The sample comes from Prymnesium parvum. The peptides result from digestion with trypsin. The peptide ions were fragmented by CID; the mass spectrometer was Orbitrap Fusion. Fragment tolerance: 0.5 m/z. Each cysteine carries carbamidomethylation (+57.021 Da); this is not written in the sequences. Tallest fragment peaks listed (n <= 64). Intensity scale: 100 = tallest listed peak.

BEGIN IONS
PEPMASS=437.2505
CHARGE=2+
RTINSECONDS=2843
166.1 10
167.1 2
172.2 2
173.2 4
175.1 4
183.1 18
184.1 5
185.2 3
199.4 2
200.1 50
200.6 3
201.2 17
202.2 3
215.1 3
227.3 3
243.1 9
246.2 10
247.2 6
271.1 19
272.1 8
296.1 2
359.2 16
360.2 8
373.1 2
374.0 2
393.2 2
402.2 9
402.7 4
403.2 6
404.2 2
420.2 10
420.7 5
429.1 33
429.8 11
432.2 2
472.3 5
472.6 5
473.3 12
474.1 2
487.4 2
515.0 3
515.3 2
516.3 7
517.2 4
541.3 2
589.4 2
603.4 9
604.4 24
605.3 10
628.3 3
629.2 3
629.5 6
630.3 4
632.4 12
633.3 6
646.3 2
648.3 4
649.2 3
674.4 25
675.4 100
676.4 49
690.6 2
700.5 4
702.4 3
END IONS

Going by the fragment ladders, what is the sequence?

For precursor m/z 437.2505 and charge 2+: neutral mass 872.486 Da.

y ladder, read from the C-terminal end, beginning with water plus a proton (19.018):
y1 175.1: +156.1 = R
y2 246.2: +71.1 = A
y3 359.2: +113.0 = L/I
y4 472.3: +113.1 = L/I
y5 603.4: +131.1 = M
y6 674.4: +71.0 = A
End of the y ladder to MH+: 199.1 = a gap that could be A + K/Q

The b-ion series, read from the N-terminus, with a start of 1.007 (one proton):
b2 200.1: +199.1 = a gap that could be A + K/Q
b3 271.1: +71.0 = A
b4 402.2: +131.1 = M
b5 515.3: +113.1 = L/I
b6 628.3: +113.0 = L/I
What remains between the final b ion and the whole peptide (MH+, less water)? 227.2 = a gap that could be A + R, or K/Q + V, or L/I + N

Sequence with mass gaps: [199.1 Da]AMLLAR. I and L are not distinguished.

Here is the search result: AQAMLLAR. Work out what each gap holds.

AQ accounts for the 199.1 gap (calc. 199.096).
Total: 872.490 Da calculated, 872.486 Da from the precursor.

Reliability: near certain, 99%
What each peak is: a2 = 172.2; y1 = 175.1; b2-17 = 183.1; b2 = 200.1; a3 = 243.1; y2 = 246.2; b3 = 271.1; y3 = 359.2; b4 = 402.2; precursor-17^2+ = 429.1; y4 = 472.3; b5 = 515.3; y5 = 603.4; b6 = 628.3; y6 = 674.4